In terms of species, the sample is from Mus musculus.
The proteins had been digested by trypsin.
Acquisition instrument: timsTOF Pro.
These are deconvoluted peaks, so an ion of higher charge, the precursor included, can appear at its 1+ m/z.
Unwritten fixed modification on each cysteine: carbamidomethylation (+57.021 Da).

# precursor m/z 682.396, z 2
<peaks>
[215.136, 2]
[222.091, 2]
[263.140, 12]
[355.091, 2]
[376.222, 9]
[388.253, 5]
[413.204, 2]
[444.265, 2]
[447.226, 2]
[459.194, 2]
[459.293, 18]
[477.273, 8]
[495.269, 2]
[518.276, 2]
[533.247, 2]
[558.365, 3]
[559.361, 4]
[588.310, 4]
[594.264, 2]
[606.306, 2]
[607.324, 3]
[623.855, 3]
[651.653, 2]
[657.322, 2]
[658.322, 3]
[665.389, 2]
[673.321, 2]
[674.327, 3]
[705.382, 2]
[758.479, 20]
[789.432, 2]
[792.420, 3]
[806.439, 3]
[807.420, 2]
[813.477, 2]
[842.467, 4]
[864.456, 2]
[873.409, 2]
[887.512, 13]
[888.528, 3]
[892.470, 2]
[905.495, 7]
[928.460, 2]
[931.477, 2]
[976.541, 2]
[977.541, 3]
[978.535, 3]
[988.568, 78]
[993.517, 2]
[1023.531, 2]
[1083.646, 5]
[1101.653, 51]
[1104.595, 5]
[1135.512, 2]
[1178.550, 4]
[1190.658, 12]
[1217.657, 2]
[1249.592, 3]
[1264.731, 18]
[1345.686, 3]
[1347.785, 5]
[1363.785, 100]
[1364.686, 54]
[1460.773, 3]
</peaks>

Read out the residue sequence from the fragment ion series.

The precursor at m/z 682.396, charge 2+, has a neutral mass of 1362.777 Da.

The y ladder begins at 19.018 (water plus a proton) and is read from the C-terminus:
y? 388.253: +369.235 = a gap, left open
y? 459.293: +71.040 = A
y? 558.365: +99.072 = V
y? 758.479: +200.114 = a gap that fits L/I + S, or T + V (order open)
y? 887.512: +129.033 = E
y? 988.568: +101.056 = T
y? 1101.653: +113.085 = L/I
y? 1264.731: +163.078 = Y
The last y ion falls 99.05 short of MH+, which corresponds to V

b-ion series, N-terminus onward, starting at 1.007 (a proton):
b2 263.140: +262.133 = a gap that fits V + Y (order open)
b3 376.222: +113.082 = L/I
b4 477.273: +101.051 = T
b5 606.306: +129.033 = E
b? 806.439: +200.133 = a gap that fits L/I + S, or T + V (order open)
b? 905.495: +99.056 = V
b? 976.541: +71.046 = A
b? 1104.595: +128.054 = Q
Last b ion to whole peptide (MH+, less water): 241.18 = a gap that fits K + L/I (order open)

That gives VYLTE[gap 200.133]VAQ[gap 241.18]; these steps do not settle the rest. Read L as L or I.

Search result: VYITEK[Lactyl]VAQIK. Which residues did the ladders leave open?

K[Lactyl] accounts for the 200.133 gap (calc. 200.116).
IK accounts for the 241.18 gap (calc. 241.179).
The whole peptide comes to 1362.776 Da, against 1362.777 measured.

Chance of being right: 90%
Peak labels: b2 = 263.14 | b3 = 376.22 | y3 = 388.25 | y7^2 = 444.27 | y4 = 459.29 | b4 = 477.27 | y5 = 558.37 | b5-18 = 588.31 | b5 = 606.31 | y10-18^2 = 623.86 | y6 = 758.48 | b6 = 806.44 | y7 = 887.51 | b7 = 905.50 | b8 = 976.54 | b8 M+1 = 977.54 | y8 = 988.57 | y9-18 = 1083.65 | y9 = 1101.65 | b9 = 1104.60 | b10 = 1217.66 | y10 = 1264.73 | precursor = 1363.79